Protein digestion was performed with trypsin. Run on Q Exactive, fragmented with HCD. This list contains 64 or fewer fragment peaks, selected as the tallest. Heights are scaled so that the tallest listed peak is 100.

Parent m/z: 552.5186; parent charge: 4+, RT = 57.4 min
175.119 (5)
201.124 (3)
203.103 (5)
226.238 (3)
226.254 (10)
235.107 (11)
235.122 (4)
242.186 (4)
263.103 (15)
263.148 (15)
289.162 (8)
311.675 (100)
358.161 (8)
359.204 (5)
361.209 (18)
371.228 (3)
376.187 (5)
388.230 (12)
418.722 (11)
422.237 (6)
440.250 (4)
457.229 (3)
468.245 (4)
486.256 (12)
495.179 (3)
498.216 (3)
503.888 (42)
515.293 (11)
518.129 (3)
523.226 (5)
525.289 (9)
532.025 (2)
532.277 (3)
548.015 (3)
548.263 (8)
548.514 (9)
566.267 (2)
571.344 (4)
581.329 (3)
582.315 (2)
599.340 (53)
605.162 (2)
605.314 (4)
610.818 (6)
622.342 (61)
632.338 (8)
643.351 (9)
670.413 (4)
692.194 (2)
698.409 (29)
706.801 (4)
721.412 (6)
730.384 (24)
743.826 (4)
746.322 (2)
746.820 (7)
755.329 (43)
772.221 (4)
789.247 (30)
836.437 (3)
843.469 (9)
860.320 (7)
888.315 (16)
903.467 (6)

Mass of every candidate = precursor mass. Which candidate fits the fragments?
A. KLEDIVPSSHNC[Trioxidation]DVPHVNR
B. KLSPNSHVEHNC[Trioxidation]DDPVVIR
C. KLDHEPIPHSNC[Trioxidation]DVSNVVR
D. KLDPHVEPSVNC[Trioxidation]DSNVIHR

The answer is A, KLEDIVPSSHNC[Trioxidation]DVPHVNR. Count the b and y ions that match: 21 for A, 5 for B, 2 for C and 2 for D.

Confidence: high
Assigned peaks: 175.119 is y1 +R | 289.162 is y2 +N | 388.230 is y3 +V | 525.289 is y4 +H | 263.148 is y4++ | 622.342 is y5 +P | 311.675 is y5++ | 721.412 is y6 +V | 361.209 is y6++ | 836.437 is y7 +D | 418.722 is y7++ | 706.801 is y12++ | 755.329 is y13++ +P | 503.888 is y13+++ | 242.186 is b2 +KL | 371.228 is b3 +E | 486.256 is b4 +D | 599.340 is b5 +I | 698.409 is b6 +V | 610.818 is b11++ | 743.826 is b13++ +C[Trioxidation]D | 605.314 is y5-NH3 | 746.322 is y13-H2O++ | 746.820 is y13-NH3++ | 468.245 is b4-H2O | 581.329 is b5-H2O | 582.315 is b5-NH3 | 571.344 is a5 | 670.413 is a6 | 548.015 is precursor-H2O++++ | 548.263 is precursor-NH3++++ | 358.161 is internal-LED | 457.229 is internal-EDIV | 518.129 is internal-HNC[Trioxidation]D | 523.226 is internal-PSSHN | 548.514 is precursor-NH3++++ isotope